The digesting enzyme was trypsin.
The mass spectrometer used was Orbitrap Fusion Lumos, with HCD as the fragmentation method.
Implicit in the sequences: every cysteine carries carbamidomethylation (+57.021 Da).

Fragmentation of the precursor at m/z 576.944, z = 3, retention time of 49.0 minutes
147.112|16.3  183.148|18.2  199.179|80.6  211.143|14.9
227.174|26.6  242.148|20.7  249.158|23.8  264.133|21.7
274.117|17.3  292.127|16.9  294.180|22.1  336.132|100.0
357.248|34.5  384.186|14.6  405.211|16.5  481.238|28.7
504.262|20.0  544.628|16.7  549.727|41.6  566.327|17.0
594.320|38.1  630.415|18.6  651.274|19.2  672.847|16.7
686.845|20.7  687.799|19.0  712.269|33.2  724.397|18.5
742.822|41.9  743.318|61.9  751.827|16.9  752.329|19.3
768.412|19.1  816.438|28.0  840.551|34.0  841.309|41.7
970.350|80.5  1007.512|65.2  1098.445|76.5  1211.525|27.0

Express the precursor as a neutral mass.
1727.810 Da; that is (m/z − 1.00728) times 3.

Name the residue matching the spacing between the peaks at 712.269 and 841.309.
The distance between the peaks is 129.040, which fits the residue mass of glutamate (E), 129.043.

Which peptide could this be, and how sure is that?
LLQYIKEEN[Deamidated]FDCR
Posterior probability: 0.90

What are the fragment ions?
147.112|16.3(?)  183.148|18.2(?)  199.179|80.6(a2)  211.143|14.9(?)
227.174|26.6(b2)  242.148|20.7(internal-LQ)  249.158|23.8(?)  264.133|21.7(internal-QY-CO)
274.117|17.3(?)  292.127|16.9(internal-QY)  294.180|22.1(?)  336.132|100.0(?)
357.248|34.5(?)  384.186|14.6(?)  405.211|16.5(internal-LQY)  481.238|28.7(?)
504.262|20.0(?)  544.628|16.7(?)  549.727|41.6(y8(2+))  566.327|17.0(?)
594.320|38.1(?)  630.415|18.6(?)  651.274|19.2(?)  672.847|16.7(?)
686.845|20.7(?)  687.799|19.0(y10(2+))  712.269|33.2(y5)  724.397|18.5(?)
742.822|41.9(y11-H2O(2+))  743.318|61.9(y11-NH3(2+))  751.827|16.9(y11(2+))  752.329|19.3(y11(2+) iso1)
768.412|19.1(?)  816.438|28.0(?)  840.551|34.0(?)  841.309|41.7(y6)
970.350|80.5(y7)  1007.512|65.2(?)  1098.445|76.5(y8)  1211.525|27.0(y9)

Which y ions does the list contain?
y5, y6, y7, y8, y9, y10 and y11.

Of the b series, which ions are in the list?
b2.